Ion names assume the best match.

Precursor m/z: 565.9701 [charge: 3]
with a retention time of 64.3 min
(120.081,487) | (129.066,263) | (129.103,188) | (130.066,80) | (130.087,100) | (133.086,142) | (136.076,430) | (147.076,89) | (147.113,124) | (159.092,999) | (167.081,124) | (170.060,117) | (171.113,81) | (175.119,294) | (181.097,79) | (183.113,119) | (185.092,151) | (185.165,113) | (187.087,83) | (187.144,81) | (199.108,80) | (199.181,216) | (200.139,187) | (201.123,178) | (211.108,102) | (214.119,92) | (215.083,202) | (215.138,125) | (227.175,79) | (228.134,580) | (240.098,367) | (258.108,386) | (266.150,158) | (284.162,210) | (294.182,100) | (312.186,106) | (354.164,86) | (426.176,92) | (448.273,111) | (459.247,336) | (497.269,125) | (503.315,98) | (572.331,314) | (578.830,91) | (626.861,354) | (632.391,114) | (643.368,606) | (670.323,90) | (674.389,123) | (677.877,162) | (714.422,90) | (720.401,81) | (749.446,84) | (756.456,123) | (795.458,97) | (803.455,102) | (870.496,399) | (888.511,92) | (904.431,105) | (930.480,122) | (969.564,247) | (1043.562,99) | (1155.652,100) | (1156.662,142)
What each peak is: [(120.081, "imm. F"), (159.092, "imm. W"), (167.081, "int PS-H2O"), (175.119, "y1"), (185.092, "int PS"), (200.139, "int NI-CO"), (214.119, "int VN"), (228.134, "int NI"), (240.098, "b2-H2O"), (258.108, "b2"), (266.150, "int PSV-H2O"), (284.162, "int PSV"), (426.176, "b3-H2O"), (459.247, "y3"), (497.269, "int PSVVN"), (572.331, "y4"), (626.861, "y11++"), (643.368, "y5"), (756.456, "y6"), (870.496, "y7"), (969.564, "y8")]
Proposed sequence: EQWPSVVNIAIFHR (very strong)
Mods: none
Formula: C79H118N22O20
Calculated mass: 1694.8893 Da
Share of listed intensity explained: 56%
Bond coverage: 9 of 13
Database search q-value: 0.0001
Species: Psylliodes chrysocephalus
Observed mass: 1694.888 Da
Order taken from the database: E1-Q2, P4-V6, F12-H13

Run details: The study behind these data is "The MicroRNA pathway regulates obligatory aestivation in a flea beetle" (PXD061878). Sample origin: Psylliodes chrysocephalus. Whole bodies of four females pooled, urea/thiourea extraction, chloroform/methanol precipitation, trypsin digestion in RapiGest, C18 StageTip cleanup; nano-LC reversed phase on Q Exactive HF, data-dependent top-10 HCD, label-free quantification in MaxQuant. The sample: material: whole body, adult females (pool of 4). For digestion, trypsin was used. Peptide fragmentation: HCD.